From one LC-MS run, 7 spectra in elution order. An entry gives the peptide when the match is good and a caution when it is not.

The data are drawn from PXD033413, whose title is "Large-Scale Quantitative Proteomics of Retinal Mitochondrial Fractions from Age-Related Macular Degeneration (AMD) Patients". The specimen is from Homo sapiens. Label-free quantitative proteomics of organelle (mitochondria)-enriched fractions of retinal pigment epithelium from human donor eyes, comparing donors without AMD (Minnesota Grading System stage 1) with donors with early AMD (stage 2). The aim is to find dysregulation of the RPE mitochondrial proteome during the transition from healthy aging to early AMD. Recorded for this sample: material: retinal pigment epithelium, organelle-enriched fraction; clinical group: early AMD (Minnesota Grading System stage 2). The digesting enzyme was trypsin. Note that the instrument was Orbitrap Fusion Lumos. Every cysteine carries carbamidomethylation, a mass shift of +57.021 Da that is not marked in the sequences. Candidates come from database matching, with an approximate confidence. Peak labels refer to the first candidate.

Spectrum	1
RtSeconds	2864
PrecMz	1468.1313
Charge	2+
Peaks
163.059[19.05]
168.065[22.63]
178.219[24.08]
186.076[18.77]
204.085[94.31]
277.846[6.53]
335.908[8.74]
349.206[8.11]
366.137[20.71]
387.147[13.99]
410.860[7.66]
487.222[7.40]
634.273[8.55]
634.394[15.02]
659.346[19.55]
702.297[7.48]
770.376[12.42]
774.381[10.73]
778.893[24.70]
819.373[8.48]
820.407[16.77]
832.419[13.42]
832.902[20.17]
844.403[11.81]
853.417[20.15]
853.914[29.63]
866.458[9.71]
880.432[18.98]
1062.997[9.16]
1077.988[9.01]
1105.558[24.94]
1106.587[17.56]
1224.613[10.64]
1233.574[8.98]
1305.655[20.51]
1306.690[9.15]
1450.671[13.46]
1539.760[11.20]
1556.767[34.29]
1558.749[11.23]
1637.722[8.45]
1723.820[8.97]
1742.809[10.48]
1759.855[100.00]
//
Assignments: 168.065 ox HexNAc-2H2O, 186.076 ox HexNAc-H2O, 204.085 ox HexNAc, 366.137 ox HexHexNAc, 659.346 y5, 774.381 y6, 778.893 Y0^2+, 880.432 b8-H2O, 1062.997 Y3^2+, 1105.558 y9, 1305.655 y11, 1556.767 Y0, 1759.855 Y1
Best hit: N[Glycan:HexNAc2Hex6]HSIFLADINQER (probable)
Elemental formula: C119H191N23O62; Bonds covered: 4 of 12; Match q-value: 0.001; From protein: Palmitoyl-protein thioesterase 1 (PPT1, P50897)

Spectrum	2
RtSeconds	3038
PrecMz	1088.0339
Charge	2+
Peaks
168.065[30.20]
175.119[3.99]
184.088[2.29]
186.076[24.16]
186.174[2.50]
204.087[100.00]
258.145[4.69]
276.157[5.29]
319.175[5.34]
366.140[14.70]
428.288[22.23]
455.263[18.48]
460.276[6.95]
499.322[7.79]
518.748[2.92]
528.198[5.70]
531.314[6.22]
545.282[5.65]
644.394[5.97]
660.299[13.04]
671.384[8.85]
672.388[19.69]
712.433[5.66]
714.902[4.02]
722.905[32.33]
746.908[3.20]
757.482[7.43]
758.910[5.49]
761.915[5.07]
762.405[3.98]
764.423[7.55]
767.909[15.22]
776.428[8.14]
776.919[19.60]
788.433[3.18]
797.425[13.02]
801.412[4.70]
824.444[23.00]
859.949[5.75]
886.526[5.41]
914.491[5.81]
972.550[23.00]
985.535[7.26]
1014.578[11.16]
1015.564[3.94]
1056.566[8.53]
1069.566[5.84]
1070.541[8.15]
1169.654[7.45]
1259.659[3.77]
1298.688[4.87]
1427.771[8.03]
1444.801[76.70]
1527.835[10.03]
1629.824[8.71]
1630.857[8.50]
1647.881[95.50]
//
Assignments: 168.065 ox HexNAc-2H2O, 186.076 ox HexNAc-H2O, 204.087 ox HexNAc, 258.145 y2-H2O, 276.157 y2, 366.140 ox HexHexNAc, 460.276 y4, 528.198 ox Hex2HexNAc, 531.314 y5, 644.394 y6, 722.905 Y0^2+, 757.482 y7, 801.412 b7, 824.444 Y1^2+, 886.526 y8, 914.491 b8, 985.535 b9, 1014.578 y9, 1056.566 b10, 1169.654 b11, 1298.688 b12, 1444.801 Y0, 1647.881 Y1
Best hit: N[Glycan:HexNAc2Hex2]STKQEILAALEK (probable)
Elemental formula: C90H155N19O42; Bonds covered: 9 of 12; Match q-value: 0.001; From protein: Prosaposin (PSAP, P07602)

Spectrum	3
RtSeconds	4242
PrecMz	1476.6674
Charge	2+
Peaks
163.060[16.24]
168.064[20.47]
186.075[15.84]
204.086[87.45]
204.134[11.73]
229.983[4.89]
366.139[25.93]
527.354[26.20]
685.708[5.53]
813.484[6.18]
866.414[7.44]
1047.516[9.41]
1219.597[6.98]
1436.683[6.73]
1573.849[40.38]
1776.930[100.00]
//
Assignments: 168.064 ox HexNAc-2H2O, 186.075 ox HexNAc-H2O, 204.086 ox HexNAc, 204.134 y2, 366.139 ox HexHexNAc, 527.354 y5, 813.484 y8, 1047.516 b10, 1573.849 Y0, 1776.930 Y1
Best hit: GVFITN[Glycan:HexNAc2Hex6]ETGQPLIGK (probable)
Elemental formula: C123H202N20O62; Bonds covered: 3 of 14; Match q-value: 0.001; From protein: Lysosomal alpha-glucosidase (GAA, P10253)

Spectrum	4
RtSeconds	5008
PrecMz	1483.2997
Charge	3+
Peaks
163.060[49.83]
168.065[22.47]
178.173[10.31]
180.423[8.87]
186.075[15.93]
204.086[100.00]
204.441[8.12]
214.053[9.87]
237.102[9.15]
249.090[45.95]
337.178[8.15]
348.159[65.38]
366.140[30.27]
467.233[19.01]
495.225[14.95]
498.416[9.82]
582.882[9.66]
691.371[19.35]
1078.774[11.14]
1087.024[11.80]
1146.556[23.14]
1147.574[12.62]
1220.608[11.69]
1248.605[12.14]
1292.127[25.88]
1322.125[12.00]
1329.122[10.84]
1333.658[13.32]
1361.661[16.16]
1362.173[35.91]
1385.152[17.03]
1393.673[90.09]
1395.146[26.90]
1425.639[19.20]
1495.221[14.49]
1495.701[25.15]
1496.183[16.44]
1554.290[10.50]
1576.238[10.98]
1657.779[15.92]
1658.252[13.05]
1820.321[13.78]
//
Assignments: none made
Best hit: not identified

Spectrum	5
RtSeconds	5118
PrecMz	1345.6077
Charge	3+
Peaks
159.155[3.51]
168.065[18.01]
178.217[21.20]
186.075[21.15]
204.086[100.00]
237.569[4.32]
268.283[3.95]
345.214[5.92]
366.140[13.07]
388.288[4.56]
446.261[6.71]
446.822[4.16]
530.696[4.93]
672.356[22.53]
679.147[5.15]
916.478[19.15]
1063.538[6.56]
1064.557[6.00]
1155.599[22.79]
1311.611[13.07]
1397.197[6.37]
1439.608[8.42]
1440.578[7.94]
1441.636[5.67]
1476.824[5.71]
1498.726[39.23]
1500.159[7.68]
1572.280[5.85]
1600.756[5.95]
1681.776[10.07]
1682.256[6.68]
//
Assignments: 168.065 ox HexNAc-2H2O, 186.075 ox HexNAc-H2O, 204.086 ox HexNAc, 345.214 y3, 366.140 ox HexHexNAc, 446.261 y4, 672.356 y6, 916.478 y8, 1063.538 y9, 1397.197 Y0^2+, 1498.726 Y1^2+
Best hit: VFKPPSSTEALNDSQEFPFPETPTK, glycosylated (about 1241 Da of glycan, composition uncertain) (probable)

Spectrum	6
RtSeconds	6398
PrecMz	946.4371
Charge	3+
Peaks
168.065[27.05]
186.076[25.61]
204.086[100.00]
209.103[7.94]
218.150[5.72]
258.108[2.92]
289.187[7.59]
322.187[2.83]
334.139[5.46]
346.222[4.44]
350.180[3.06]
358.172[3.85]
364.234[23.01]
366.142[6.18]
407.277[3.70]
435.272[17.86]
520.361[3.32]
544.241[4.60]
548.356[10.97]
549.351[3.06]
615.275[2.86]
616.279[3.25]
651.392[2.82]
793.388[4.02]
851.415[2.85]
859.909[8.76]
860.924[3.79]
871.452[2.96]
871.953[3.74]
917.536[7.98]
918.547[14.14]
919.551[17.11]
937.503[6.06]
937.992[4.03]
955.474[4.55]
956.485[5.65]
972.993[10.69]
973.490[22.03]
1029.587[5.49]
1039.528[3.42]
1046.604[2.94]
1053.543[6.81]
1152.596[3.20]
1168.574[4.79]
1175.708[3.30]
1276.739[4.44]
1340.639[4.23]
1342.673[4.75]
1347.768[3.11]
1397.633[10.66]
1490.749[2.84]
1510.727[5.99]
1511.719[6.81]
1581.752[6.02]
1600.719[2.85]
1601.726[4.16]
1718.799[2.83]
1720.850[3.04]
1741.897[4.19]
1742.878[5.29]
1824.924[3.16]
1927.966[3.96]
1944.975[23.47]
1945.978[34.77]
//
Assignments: 168.065 ox HexNAc-2H2O, 186.076 ox HexNAc-H2O, 204.086 ox HexNAc, 209.103 int(HA), 322.187 int(LHA), 346.222 b3-H2O, 364.234 b3, 366.142 ox HexHexNAc, 407.277 a4, 435.272 b4, 520.361 a5, 548.356 b5, 871.452 Y0^2+, 871.953 Y0^2+ isotope, 972.993 Y1^2+, 973.490 Y1^2+ isotope, 1039.528 b10, 1152.596 b11, 1741.897 Y0, 1944.975 Y1, 1945.978 Y1 isotope
Best hit: LLHALGGDDFLGMLN[Glycan:HexNAc3Hex3]R (probable)
Elemental formula: C119H193N25O52S; Bonds covered: 5 of 15; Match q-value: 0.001; From protein: Prenylcysteine oxidase 1 (PCYOX1, Q9UHG3)

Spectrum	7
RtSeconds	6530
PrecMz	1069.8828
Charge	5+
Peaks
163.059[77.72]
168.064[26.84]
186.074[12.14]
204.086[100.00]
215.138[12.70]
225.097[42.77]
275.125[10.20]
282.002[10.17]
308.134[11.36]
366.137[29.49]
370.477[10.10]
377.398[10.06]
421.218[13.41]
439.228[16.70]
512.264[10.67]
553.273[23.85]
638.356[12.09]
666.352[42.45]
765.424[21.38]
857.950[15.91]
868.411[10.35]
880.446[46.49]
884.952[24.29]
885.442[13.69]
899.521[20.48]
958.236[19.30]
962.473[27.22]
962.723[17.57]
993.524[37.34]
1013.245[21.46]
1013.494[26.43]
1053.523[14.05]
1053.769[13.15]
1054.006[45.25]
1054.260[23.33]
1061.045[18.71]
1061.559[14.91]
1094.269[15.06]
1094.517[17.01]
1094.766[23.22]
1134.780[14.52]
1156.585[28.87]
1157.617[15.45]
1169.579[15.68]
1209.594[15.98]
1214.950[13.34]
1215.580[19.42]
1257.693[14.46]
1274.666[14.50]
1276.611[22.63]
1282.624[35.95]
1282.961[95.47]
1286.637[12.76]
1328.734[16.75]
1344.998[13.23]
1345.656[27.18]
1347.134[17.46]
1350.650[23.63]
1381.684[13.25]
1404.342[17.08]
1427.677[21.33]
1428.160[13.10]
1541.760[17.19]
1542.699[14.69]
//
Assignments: 168.064 ox HexNAc-2H2O, 186.074 ox HexNAc-H2O, 204.086 ox HexNAc, 225.097 b2, 308.134 b3-H2O, 366.137 ox HexHexNAc, 421.218 b4-H2O, 439.228 b4, 553.273 b5, 638.356 a6, 666.352 b6, 765.424 b7, 880.446 b8, 993.524 b9, 1053.523 Y3^4+, 1053.769 Y3^4+ isotope, 1156.585 b10, 1209.594 y11, 1214.950 Y0^3+, 1282.624 Y1^3+, 1282.961 Y1^3+ isotope, 1404.342 Y3^3+
Best hit: HSTINIVDIYPMMCHILGLKPHPNN[Glycan:HexNAc2Hex8]GTFGHTK (probable)
Elemental formula: C226H358N48O94S3; Bonds covered: 9 of 31; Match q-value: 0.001; From protein: Bis(5'-adenosyl)-triphosphatase ENPP4 (ENPP4, Q9Y6X5)